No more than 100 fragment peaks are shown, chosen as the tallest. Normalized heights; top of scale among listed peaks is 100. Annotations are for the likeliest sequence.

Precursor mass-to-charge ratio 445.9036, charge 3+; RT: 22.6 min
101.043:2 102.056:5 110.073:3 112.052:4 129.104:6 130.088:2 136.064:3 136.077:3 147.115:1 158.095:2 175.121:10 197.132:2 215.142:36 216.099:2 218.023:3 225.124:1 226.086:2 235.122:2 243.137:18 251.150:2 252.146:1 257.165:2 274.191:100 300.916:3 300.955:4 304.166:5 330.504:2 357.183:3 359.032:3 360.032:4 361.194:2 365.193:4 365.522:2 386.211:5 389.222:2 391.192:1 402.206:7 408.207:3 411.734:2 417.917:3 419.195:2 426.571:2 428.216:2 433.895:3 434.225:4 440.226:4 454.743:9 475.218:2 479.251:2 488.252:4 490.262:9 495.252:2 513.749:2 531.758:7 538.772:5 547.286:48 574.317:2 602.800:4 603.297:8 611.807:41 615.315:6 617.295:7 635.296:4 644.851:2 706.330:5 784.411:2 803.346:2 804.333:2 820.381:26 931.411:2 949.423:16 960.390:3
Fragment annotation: immonium E 102.056, immonium H 110.073, y1-NH3 158.095, y1 175.121, a2 215.142, b2-H2O 225.124, b2 243.137, y2-NH3 257.165, y2 274.191, b3 357.183, b6²⁺ 361.194, y9³⁺ 365.193, y6²⁺ 386.211, y3 389.222, y10³⁺ 408.207, b4 428.216, prec-NH3³⁺ 440.226, y7²⁺ 454.743, internal NAHR 479.251, y8²⁺ 490.262, b9²⁺ 531.758, y9-NH3²⁺ 538.772, y9²⁺ 547.286, y10-H2O²⁺ 602.800, y10-NH3²⁺ 603.297, y10²⁺ 611.807, y5 615.315
Candidates, best first: {"LENAHRPEDVR": "high"}
Precursor mass error: +14.8 ppm
Intensity explained: 68%
Protein: Signal recognition particle receptor FtsY (ftsY, A0AB35FYC7)
Species: Leuconostoc gelidum
Observed mass: 1334.689 Da
Residues whose order the peaks leave open: P7-E8

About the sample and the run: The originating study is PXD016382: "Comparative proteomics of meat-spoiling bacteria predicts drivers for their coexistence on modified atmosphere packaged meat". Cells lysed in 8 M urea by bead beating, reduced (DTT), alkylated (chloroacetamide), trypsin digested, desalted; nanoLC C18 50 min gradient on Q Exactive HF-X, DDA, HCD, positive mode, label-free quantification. Sample conditions: material: bacterial cells; medium: meat simulation medium; time: exponential growth phase. The peptides come from proteins digested with trypsin. MS/MS on Q Exactive HF-X, fragmentation by HCD.